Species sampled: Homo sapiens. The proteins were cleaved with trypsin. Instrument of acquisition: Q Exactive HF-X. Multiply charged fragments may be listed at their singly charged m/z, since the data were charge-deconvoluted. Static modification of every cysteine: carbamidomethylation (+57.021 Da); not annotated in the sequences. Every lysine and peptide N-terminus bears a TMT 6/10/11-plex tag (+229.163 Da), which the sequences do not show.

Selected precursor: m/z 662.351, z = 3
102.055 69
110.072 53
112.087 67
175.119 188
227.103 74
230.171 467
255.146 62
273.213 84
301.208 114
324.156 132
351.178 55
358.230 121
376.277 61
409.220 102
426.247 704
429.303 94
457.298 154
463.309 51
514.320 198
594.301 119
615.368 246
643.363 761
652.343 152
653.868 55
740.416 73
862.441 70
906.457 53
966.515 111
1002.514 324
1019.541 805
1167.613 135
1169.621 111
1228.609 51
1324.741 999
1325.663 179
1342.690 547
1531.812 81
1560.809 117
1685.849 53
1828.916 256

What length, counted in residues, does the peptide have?
The peptide has 18 residues.

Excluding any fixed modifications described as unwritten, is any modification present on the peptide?
No, none.

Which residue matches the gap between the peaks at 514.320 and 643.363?
With a residue mass of 129.043, glutamate (E) matches the gap of 129.043.

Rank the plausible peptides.
AGVGEPPEPGGRPEPGPR (prob. 99%)

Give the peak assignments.
m/z 175.119: y1
m/z 426.247: y4
m/z 652.343: y6
m/z 1019.541: y10
m/z 1342.690: y13
m/z 301.208: b1
m/z 358.230: b2
m/z 457.298: b3
m/z 514.320: b4
m/z 643.363: b5
m/z 740.416: b6
m/z 966.515: b8
m/z 255.146: y2-NH3
m/z 409.220: y4-NH3
m/z 1002.514: y10-NH3
m/z 1228.609: y12-NH3
m/z 1325.663: y13-NH3
m/z 273.213: a1
m/z 429.303: a3
m/z 615.368: a5
m/z 227.103: internal-EP
m/z 324.156: internal-EPP
m/z 594.301: internal-PEPGGR
m/z 102.055: imm. E
m/z 112.087: imm. R-NH3
m/z 230.171: whole tag

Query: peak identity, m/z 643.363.
m/z 643.363 is labelled b5, which refers to the first 5 residues (AGVGE), charge 1+.